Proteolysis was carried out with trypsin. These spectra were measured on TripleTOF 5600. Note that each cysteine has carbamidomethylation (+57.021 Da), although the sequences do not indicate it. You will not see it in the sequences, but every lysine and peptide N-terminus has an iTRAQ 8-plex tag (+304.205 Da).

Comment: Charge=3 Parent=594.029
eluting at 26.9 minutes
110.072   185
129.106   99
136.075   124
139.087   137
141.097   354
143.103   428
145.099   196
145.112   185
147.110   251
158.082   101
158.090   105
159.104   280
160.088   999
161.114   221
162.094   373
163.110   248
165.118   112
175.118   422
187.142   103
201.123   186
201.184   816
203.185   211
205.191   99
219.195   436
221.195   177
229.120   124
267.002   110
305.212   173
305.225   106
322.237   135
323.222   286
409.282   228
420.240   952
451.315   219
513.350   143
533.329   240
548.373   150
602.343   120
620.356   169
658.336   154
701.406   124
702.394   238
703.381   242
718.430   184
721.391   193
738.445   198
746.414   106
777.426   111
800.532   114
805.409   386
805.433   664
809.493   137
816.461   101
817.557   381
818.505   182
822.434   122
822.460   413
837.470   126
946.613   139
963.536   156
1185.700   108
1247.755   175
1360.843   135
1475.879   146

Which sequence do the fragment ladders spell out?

Since the precursor at m/z 594.029 has charge 3+, its neutral mass is 1779.065 Da.

The y series is read from the C-terminus and starts from water plus a proton (19.018):
y1 175.118: +156.100 = R
y? 817.557: +642.439 = a gap of unknown composition
y? 946.613: +129.056 = E
y? 1360.843: +414.230 = a gap of unknown composition
The last y ion falls 419.23 short of MH+, which corresponds to D with the terminal +304.21

b series, N-terminal residue first, counted from a proton (1.007):
b1 420.240: +419.233 = D with the terminal +304.21
b2 533.329: +113.089 = L/I
b3 620.356: +87.027 = S
b4 721.391: +101.035 = T
b6 963.536: +242.145 = perhaps E + L/I (order unknown)

b 721.391 plus y 946.613 differs from the neutral mass plus two protons by 113.08 = L/I

Partial sequence: DLSTLE[642.439 Da]R. L stands for leucine or isoleucine, which have the same mass.

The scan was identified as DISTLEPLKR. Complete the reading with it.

- PLK(itraq8): calculated 642.437, observed 642.439
Its calculated mass is 1779.072 Da, and the precursor gives 1779.065.

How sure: very strong
Fragment annotation:
ion	m/z
y1-NH3	158.090
y1	175.118
intact tag	305.212
y4(2+)	409.282
b1	420.240
b2	533.329
b3-H2O	602.343
b3	620.356
b4-H2O	703.381
b4	721.391
y4-NH3	800.532
b5-H2O	816.461
y4	817.557
y5	946.613
b6	963.536
y8	1247.755
y9	1360.843